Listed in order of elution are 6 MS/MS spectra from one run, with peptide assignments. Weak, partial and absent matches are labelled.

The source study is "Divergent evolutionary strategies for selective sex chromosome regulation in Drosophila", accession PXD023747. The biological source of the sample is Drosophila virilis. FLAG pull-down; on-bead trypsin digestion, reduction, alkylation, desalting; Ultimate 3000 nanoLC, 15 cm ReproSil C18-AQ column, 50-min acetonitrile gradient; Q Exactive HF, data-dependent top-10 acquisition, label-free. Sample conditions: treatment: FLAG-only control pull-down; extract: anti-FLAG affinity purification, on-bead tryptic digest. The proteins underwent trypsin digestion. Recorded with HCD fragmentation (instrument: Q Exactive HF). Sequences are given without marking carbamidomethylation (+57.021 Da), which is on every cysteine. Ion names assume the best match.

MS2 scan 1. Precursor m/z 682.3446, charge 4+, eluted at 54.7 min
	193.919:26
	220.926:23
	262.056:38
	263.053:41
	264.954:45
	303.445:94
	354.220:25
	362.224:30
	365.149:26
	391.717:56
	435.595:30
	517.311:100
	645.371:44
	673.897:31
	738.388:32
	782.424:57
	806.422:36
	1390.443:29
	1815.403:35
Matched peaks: {"b(4)": 365.15, "y(7) 2+": 391.72, "y(5)": 517.31, "y(6)": 645.37, "y(19) 3+": 738.39, "y(7)": 782.42, "y(21) 3+": 806.42}
Top hit: SGYGFINRNDTKEDVFVHQSAIAR with an M+2 precursor 0.85
Monoisotopic mass: 2723.3416 Da | Stretches of unproven order: S1-Y3, I6-V17, S20-R24

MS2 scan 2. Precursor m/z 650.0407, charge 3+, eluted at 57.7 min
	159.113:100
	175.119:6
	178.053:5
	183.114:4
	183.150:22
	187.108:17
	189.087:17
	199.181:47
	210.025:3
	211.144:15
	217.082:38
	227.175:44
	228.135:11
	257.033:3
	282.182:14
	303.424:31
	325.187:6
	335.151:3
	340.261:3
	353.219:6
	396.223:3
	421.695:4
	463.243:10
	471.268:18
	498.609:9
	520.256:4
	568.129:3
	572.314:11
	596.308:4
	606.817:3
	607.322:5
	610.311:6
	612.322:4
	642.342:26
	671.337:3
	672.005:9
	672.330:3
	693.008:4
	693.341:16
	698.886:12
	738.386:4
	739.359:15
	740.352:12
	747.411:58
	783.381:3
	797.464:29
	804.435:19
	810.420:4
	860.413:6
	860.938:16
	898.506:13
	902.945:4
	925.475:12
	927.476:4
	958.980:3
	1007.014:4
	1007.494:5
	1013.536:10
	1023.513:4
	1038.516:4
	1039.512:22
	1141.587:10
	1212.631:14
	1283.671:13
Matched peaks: {"y(1)": 175.12, "a(2)": 199.18, "b(2)": 227.18, "internal-PLA": 282.18, "internal-INP": 325.19, "b(3)": 340.26, "internal-PLAA": 353.22, "internal-NPLA": 396.22, "y(4)": 471.27, "y(5)": 572.31, "internal-PLAAQD": 596.31, "y(11) 2+": 606.82, "y(11) 2+ 13C": 607.32, "y(12) 2+": 642.34, "y(13) 2+": 698.89, "y(14) 2+": 747.41, "y(7)": 797.46, "y(15) 2+": 804.44, "y(8)": 898.51, "y(9)": 1013.54, "y(10)": 1141.59, "y(11)": 1212.63, "y(12)": 1283.67}
Top hit: LLINPLAAQDTPKTPAQR with an M+1 precursor 0.99
Monoisotopic mass: 1946.0949 Da | Stretches of unproven order: P12-K13, P15-Q17

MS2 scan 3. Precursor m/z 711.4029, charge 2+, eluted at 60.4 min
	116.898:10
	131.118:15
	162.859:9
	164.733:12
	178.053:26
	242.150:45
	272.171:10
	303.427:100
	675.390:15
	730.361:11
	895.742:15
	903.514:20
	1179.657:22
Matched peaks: {"b(2)": 242.15, "y(2)": 272.17, "y(6)": 675.39, "y(8)": 903.51, "y(10)": 1179.66}
Top hit: LQYLDLGFAKPR with an M+1 precursor 0.90
Monoisotopic mass: 1419.7874 Da | Stretches of unproven order: L1-Q2, Y3-L4, D5-L6, G7-K10, P11-R12

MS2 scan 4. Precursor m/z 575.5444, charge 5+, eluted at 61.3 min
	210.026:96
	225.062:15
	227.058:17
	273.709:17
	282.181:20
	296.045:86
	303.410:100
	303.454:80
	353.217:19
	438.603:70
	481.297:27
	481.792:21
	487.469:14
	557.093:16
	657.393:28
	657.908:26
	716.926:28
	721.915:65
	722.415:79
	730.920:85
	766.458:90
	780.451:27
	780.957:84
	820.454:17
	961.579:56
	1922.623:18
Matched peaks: {"internal-PLA": 282.18, "internal-PLAA": 353.22, "y(12) 3+": 438.60, "y(8) 2+": 481.30, "y(12) 2+": 657.39, "b(13)-H2O 2+": 721.92, "b(13)-NH3 2+": 722.42, "b(13) 2+": 730.92, "b(14) 2+": 780.45, "b(14) 2+ 13C": 780.96, "y(8)": 961.58}
Top hit: LQRPSKPRLEAPSVPLAAPTLSLFKR with an M+1 precursor 0.60

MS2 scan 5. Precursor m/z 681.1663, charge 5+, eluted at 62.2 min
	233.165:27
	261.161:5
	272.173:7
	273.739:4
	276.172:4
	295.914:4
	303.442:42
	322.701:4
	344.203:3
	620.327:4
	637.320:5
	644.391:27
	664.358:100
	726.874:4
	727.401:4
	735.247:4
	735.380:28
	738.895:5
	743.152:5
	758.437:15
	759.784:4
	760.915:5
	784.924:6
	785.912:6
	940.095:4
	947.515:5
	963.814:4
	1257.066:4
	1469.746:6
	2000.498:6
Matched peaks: {"a(2)": 233.17, "b(2)": 261.16, "y(2)": 272.17, "internal-FK": 276.17, "y(5) 2+": 322.70, "b(3)-H2O": 344.20, "y(11) 2+": 637.32, "y(5)": 644.39, "y(13)-NH3 2+": 726.87, "y(13) 2+": 735.38, "y(6)": 758.44, "y(14) 2+": 784.92, "y(24) 3+": 947.52, "y(13)": 1469.75}
Top hit: LFTAQNIM[+15.9949]RPQIQFKVPVDNSAQNPFKPR with an M+1 precursor 0.85
Monoisotopic mass: 3399.7874 Da | Stretches of unproven order: L1-F2, T3-Q5, N6-K15, P17-V18, D19-Q23, P25-K27, P28-R29

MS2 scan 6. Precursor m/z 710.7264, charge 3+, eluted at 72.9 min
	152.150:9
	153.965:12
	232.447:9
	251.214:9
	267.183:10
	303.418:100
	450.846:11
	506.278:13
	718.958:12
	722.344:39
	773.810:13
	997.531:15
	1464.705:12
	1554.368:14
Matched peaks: {"y(4)": 506.28, "y(6)": 722.34, "b(9)": 997.53}
Top hit: EAAIRDVLELALLSEAYPR with an M+1 precursor 0.60